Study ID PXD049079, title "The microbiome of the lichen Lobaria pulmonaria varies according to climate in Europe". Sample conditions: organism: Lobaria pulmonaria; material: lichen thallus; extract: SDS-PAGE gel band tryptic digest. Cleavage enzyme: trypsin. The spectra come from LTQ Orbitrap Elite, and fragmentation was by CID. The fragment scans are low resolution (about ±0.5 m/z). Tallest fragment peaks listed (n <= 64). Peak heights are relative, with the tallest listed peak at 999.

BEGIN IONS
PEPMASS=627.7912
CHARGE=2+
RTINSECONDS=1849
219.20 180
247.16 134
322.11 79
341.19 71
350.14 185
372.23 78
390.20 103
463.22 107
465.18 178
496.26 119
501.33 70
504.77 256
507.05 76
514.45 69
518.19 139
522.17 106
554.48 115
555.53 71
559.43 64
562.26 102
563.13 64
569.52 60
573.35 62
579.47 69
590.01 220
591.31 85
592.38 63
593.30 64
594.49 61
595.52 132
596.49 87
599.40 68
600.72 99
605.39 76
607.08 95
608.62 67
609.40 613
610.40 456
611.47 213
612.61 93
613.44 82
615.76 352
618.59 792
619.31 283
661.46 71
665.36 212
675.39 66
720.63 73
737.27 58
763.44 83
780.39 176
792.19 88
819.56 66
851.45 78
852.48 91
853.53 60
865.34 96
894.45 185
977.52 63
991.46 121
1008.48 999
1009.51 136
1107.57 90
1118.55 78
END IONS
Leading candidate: FVNNDFQENK [0.99]
Mods: none
Formula: C55H79N15O19
Calculated mass: 1253.5677 Da
Error: +0.1 ppm
Backbone bonds with an ion: 7 of 9
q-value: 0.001
Measured neutral mass: 1253.568 Da
Peak labels:
m/z 219.20: a(2)
m/z 247.16: b(2)
m/z 372.23: y(3)-H2O
m/z 390.20: y(3)
m/z 501.33: y(4)-NH3
m/z 504.77: y(8) 2+
m/z 518.19: y(4)
m/z 554.48: y(9) 2+
m/z 562.26: a(5)
m/z 573.35: b(5)-NH3
m/z 618.59: precursor-H2O 2+
m/z 665.36: y(5)
m/z 737.27: b(6)
m/z 780.39: y(6)
m/z 865.34: b(7)
m/z 894.45: y(7)
m/z 977.52: b(8)-NH3
m/z 991.46: y(8)-NH3
m/z 1008.48: y(8)
m/z 1009.51: y(8) M+1
m/z 1107.57: y(9)